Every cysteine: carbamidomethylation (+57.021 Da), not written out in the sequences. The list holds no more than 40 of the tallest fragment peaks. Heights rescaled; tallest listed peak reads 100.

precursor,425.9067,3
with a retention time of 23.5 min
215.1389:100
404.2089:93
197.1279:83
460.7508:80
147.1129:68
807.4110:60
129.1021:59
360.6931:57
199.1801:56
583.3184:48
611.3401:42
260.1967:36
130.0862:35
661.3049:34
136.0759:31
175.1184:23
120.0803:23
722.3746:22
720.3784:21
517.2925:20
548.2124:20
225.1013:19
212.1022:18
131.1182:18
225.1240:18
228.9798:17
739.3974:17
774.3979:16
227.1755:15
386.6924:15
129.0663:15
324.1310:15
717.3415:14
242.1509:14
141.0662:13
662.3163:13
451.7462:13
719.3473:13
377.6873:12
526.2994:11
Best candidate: ELIISHGHELK
Probability: 0.99
Precursor error: -0.0 ppm; Intensity explained: 62%; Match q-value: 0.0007; Observed mass: 1274.698 Da
Ions assigned: a2 at 215.14, y7^2 at 404.21, y8^2 at 460.75, y1 at 147.11, y7 at 807.41, y1-18 at 129.10, y6^2 at 360.69, internal LI-28 at 199.18, y5 at 583.32, y2 at 260.20, y1-17 at 130.09, y6 at 720.38, y9^2 at 517.29, b2-18 at 225.12, internal LI at 227.18, internal GHE at 324.13, y8-18^2 at 451.75, y4 at 526.30

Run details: Recorded for this sample: organism: Metallosphaera javensis and Candidatus Micrarchaeota ARM-1; material: whole cells; treatment: co-culture with symbiont ARM-1. The proteins underwent trypsin digestion. Run on Orbitrap Exploris 480, fragmented with HCD.